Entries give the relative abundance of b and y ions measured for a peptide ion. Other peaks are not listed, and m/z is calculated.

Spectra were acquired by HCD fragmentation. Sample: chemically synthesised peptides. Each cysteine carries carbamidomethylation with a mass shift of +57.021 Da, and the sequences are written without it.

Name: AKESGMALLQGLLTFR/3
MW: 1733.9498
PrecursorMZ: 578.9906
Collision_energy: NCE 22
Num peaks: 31
175.119 20 y1
200.139 50 b2
268.663 20 y4++
322.187 90 y2
325.205 30 y5++
338.160 20 b7++
353.716 30 y6++
394.702 170 b8++
416.214 20 b4
417.745 230 y7++
423.235 350 y3
451.244 270 b9++
474.287 190 y8++
515.273 220 b10++
530.829 40 y9++
536.319 519 y4
543.784 140 b11++
566.348 30 y10++
600.326 140 b12++
604.276 80 b6
649.403 150 y5
656.868 70 b13++
675.313 200 b7
706.425 999 y6
788.397 659 b8
834.483 589 y7
901.481 290 b9
947.567 100 y8
1029.540 40 b10
1086.561 70 b11
1199.645 20 b12

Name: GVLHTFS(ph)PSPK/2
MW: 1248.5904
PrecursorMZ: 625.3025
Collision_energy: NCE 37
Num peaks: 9
147.113 430 y1
157.097 150 b2
244.166 999 y2
270.181 50 b3
331.198 80 y3
407.240 140 b4
428.250 320 y4
508.288 100 b5
843.365 60 y7

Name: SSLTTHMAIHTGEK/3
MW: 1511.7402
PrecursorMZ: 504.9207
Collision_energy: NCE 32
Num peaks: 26
147.113 220 y1
175.071 490 b2
276.155 60 y2
286.145 80 y5++
288.155 20 b3
333.177 220 y3
378.206 20 y7++
389.203 50 b4
434.225 529 y4
443.726 40 y8++
512.256 999 y9++
562.779 619 y10++
571.283 450 y5
613.303 959 y11++
619.303 20 b12++
627.310 80 b6
669.845 779 y12++
684.367 260 y6
713.361 330 y13++
755.405 619 y7
758.350 50 b7
829.387 90 b8
886.445 789 y8
942.471 30 b9
1023.504 160 y9
1124.552 70 y10

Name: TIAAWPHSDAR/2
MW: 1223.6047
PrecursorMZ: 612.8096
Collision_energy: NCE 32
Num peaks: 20
175.119 120 y1
215.139 230 b2
246.156 270 y2
286.176 270 b3
293.141 90 y5++
341.667 160 y6++
357.213 160 b4
361.183 10 y3
434.707 50 y7++
448.215 40 y4
470.225 20 y8++
505.744 80 y9++
543.293 40 b5
562.286 10 y10++
585.274 70 y5
682.327 999 y6
868.406 220 y7
939.443 180 y8
979.463 20 b9
1010.480 380 y9

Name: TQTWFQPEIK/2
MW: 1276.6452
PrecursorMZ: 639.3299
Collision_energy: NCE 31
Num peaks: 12
147.113 160 y1
230.114 819 b2
260.197 200 y2
331.161 210 b3
389.239 30 y3
486.292 999 y4
614.351 110 y5
664.309 20 b5
761.419 519 y6
947.499 430 y7
1018.463 20 b8
1048.546 849 y8

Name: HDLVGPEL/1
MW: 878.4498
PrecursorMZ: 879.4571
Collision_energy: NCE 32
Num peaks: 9
253.093 939 b2
358.197 220 y3
366.177 999 b3
415.219 210 y4
465.246 859 b4
514.287 60 y5
522.267 370 b5
627.371 70 y6
748.362 120 b7